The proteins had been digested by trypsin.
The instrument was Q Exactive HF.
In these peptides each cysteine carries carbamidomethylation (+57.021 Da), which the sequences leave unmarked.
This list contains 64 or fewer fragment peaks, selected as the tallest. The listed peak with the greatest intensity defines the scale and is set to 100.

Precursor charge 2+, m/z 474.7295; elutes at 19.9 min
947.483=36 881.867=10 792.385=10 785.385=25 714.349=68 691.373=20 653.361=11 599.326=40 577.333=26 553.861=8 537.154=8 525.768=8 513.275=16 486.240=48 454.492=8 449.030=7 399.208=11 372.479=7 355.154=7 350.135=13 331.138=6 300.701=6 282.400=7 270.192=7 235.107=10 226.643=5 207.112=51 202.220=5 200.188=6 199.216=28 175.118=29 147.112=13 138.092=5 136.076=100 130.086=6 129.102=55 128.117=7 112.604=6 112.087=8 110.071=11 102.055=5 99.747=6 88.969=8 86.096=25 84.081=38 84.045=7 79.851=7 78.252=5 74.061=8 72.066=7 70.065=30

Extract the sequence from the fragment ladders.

Taking the precursor at m/z 474.7295 with its charge of 2+, we get a neutral mass of 947.444 Da.

y ladder, read from the C-terminal end, beginning with water plus a proton (19.018):
y1 175.118: +156.100 = R
y3 399.208: +224.090 = a gap that could be H + S
y4 486.240: +87.032 = S
y5 599.326: +113.086 = L/I
y6 714.349: +115.023 = D
y7 785.385: +71.036 = A
From the last y ion to the whole peptide (MH+): 163.07 = Y

The b-ion series, read from the N-terminus, with a start of 1.007 (one proton):
b2 235.107: +234.100 = a gap that could be A + Y, or F + S, or H + P
b3 350.135: +115.028 = D

These steps get as far as YADLS[gap 224.090]R, leaving the gaps open. I and L are not distinguished.

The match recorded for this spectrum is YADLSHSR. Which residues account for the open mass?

- HS: calculated 224.091, observed 224.090
Calculated mass 947.446 Da; observed 947.444 Da.

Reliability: 99%
Ion assignments: 175.118 is y1, 399.208 is y3, 486.240 is y4, 599.326 is y5, 714.349 is y6, 785.385 is y7, 235.107 is b2, 350.135 is b3, 207.112 is a2, 86.096 is immonium L/I, 110.071 is immonium H, 112.087 is immonium R-NH3, 136.076 is immonium Y